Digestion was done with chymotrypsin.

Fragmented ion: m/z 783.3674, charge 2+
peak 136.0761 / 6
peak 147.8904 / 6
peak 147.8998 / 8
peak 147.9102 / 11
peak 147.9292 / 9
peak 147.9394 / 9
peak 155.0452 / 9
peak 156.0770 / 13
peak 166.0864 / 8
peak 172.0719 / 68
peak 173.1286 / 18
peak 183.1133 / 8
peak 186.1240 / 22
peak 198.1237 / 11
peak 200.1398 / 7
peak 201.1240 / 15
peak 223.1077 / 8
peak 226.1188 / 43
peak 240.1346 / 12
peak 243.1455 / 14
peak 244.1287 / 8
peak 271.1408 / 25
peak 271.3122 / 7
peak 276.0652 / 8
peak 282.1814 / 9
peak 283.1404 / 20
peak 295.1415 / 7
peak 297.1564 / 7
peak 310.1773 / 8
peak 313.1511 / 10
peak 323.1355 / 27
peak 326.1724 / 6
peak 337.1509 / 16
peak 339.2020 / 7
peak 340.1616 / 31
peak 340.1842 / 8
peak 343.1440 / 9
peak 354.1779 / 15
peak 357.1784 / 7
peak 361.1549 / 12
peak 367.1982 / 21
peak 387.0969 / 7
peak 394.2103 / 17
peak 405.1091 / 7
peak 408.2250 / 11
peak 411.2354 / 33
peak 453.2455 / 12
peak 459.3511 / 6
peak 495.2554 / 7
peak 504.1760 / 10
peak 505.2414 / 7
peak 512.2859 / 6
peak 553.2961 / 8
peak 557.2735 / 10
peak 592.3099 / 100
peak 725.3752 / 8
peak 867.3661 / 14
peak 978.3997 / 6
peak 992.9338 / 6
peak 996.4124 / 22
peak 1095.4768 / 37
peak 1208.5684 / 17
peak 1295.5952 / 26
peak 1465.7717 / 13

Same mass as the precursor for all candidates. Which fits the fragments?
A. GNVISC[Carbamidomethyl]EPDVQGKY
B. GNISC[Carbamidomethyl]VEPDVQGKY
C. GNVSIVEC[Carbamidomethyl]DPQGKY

Answer: C

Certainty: 99%
What each peak is: 136.0761 [Imm-Y] | 155.0452 [b2-17] | 172.0719 [b2] | 173.1286 [internal SI-28] | 183.1133 [internal SI-18] | 186.1240 [internal GK] | 198.1237 [internal PQ-28] | 201.1240 [internal SI] | 226.1188 [internal PQ] | 243.1455 [a3] | 271.1408 [b3] | 276.0652 [internal C[Carbamidomethyl]D] | 283.1404 [internal PQG] | 310.1773 [y2] | 340.1616 [b4-18] | 367.1982 [y3] | 387.0969 [internal EC[Carbamidomethyl]D-18] | 405.1091 [internal EC[Carbamidomethyl]D] | 411.2354 [internal PQGK] | 453.2455 [b5-18] | 495.2554 [y4] | 504.1760 [internal VEC[Carbamidomethyl]D] | 553.2961 [b6-17] | 592.3099 [y5] | 867.3661 [y7] | 978.3997 [y8-18] | 996.4124 [y8] | 1095.4768 [y9] | 1208.5684 [y10] | 1295.5952 [y11]